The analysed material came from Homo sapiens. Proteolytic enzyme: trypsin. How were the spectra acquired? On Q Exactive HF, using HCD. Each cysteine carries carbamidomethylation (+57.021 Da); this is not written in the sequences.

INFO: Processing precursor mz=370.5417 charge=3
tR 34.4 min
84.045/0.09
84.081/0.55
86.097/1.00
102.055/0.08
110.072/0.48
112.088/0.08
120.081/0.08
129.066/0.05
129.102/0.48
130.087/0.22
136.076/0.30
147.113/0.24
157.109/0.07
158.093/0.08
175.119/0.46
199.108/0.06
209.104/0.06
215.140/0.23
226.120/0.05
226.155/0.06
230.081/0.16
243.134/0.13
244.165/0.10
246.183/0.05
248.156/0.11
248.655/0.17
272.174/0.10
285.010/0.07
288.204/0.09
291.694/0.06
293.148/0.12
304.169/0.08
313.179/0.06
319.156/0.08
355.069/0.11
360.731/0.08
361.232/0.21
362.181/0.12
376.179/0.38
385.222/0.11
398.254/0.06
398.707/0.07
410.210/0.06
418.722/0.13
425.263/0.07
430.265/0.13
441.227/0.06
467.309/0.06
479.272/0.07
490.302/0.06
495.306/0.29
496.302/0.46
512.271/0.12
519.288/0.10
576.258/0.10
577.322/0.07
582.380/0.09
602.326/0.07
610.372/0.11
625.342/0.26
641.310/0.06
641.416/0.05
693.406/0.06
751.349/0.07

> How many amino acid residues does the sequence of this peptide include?
It has 9 residues.

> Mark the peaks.
147.11 y1 +K
246.18 y2 +V
385.22 b3 +RLD
319.16 b5²⁺ +HD
751.35 b6 +N
376.18 b6²⁺
129.10 y1-H2O
130.09 y1-NH3
84.08 immonium K-NH3
86.10 immonium L/I
110.07 immonium H
112.09 immonium R-NH3

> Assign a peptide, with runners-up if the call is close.
RLDHDNIVK
Estimated confidence: confident
Competing matches: nothing close

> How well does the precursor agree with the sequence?
+3.9 ppm, based on a calculated m/z of 370.5402.

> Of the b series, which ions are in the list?
b3, b5 and b6.